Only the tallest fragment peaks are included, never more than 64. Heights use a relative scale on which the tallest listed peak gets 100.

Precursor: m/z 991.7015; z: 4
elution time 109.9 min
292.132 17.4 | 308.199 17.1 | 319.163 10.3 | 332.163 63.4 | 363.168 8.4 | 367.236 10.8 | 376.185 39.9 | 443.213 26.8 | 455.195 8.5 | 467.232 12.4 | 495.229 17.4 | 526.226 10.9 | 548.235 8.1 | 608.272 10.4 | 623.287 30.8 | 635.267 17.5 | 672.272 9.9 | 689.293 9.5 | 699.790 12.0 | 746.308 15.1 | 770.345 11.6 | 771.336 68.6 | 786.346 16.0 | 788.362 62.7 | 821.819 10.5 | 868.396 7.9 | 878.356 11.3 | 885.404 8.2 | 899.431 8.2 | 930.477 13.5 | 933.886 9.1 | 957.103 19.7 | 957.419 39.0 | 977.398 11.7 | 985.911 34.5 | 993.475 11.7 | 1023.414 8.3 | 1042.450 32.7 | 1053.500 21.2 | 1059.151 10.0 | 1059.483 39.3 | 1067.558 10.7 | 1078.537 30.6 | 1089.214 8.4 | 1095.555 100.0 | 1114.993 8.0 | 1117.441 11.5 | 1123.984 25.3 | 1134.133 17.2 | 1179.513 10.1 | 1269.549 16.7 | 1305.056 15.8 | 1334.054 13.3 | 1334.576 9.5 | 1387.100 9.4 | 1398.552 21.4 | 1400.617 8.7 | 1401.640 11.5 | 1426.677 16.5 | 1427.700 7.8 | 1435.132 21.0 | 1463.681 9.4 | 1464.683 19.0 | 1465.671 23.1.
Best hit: GPAGVENYPPIPYAYQYLSQLEDGSHSHEESGDGN(deam)GK
Probability correct: 0.85
Theoretical neutral mass: 3962.7507 Da; Precursor error: +6.6 ppm; Explained intensity: 70%; Bonds covered: 16 of 36
Fragment ions:
292.132  internal YQ
308.199  internal PPI
319.163  y3
332.163  internal PYA
363.168  internal AYQ
376.185  y4
455.195  internal YQY
495.229  internal PYAY
548.235  y6
608.272  b7-NH3
623.287  internal PYAYQ
635.267  y7
699.790  y14++
746.308  y8-H2O
770.345  b8-H2O
771.336  b8-NH3
786.346  internal PYAYQY
788.362  b8
821.819  y16++
868.396  b9-NH3
878.356  y17++
885.404  b9
933.886  y18-NH3++
977.398  y19-NH3++
985.911  y19++
1042.450  y20++
1059.483  y29+++
1067.558  a11
1078.537  b11-NH3
1095.555  b11
1114.993  y21-H2O++
1117.441  y11
1123.984  y21++
1179.513  y22-NH3++
1269.549  y23++
1305.056  y24++
1398.552  y14
1435.132  y26++

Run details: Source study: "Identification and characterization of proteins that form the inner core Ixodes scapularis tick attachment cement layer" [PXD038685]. The study covers Ixodes scapularis and Oryctolagus cuniculus. Sample details: extract: urea protein extract, trypsin digest. The proteins underwent trypsin digestion. What were the spectra measured on? Q Exactive HF.